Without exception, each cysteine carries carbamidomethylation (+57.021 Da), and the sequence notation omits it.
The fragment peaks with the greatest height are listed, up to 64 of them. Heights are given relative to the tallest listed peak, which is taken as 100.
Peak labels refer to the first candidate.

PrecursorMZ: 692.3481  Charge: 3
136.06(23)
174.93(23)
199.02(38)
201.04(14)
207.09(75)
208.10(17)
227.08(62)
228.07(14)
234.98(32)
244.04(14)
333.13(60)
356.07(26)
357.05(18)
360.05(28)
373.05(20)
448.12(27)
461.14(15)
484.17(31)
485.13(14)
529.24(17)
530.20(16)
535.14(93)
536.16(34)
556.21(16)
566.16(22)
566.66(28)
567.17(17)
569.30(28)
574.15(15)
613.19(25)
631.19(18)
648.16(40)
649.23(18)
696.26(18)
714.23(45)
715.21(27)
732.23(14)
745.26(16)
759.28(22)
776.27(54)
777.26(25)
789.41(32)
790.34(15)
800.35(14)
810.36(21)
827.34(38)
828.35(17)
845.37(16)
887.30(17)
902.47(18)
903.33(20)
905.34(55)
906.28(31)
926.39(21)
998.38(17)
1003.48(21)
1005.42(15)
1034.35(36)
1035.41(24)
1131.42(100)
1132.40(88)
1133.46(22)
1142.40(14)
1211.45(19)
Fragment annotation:
174.93 → y1
199.02 → b2
333.13 → y3
448.12 → y4
461.14 → b4
535.14 → y5
536.16 → y5 isotope
556.21 → b5-H2O
566.66 → y10^2
574.15 → b5
613.19 → b6-H2O
631.19 → b6
648.16 → y6
649.23 → y6 isotope
714.23 → b13^2 or b7-H2O
732.23 → b7
759.28 → y7-NH3
776.27 → y7
777.26 → y7 isotope
827.34 → b8-H2O
828.35 → b8-H2O isotope
845.37 → b8
887.30 → y8-H2O
905.34 → y8
906.28 → y8 isotope
926.39 → b9-H2O
1034.35 → y9
1035.41 → y9 isotope
1131.42 → y10
1132.40 → y10 isotope
First choice: TPDFLGTLVPEEQISDSAR (99%)
Modifications: none | Chemical formula: C90H143N23O33 | Calculated monoisotopic mass: 2074.0219 Da | Precursor error: +0.3 ppm | Intensity explained: 58% | Bonds covered: 15 of 18 | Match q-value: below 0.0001 | Organism: Trichodesmium erythraeum | Stretches of unproven order: T1-P2, D3-F4, S17-A18

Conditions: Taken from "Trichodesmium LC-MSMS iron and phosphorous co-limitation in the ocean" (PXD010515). Sample species: Trichodesmium erythraeum IMS101. Trichodesmium erythraeum IMS101 was grown under replete, iron-limited, phosphorus-limited and Fe/P co-limited conditions. Cell lines had been selected under 380 or 750 ppm CO2 for about 7 years. The study compares label-free proteomes across nutrient and CO2 treatments with three biological replicates each. Sample conditions: strain: IMS101. The proteins underwent trypsin digestion. The peptides were measured on Orbitrap Fusion. Fragments were measured at unit resolution, so match them within 0.5 m/z.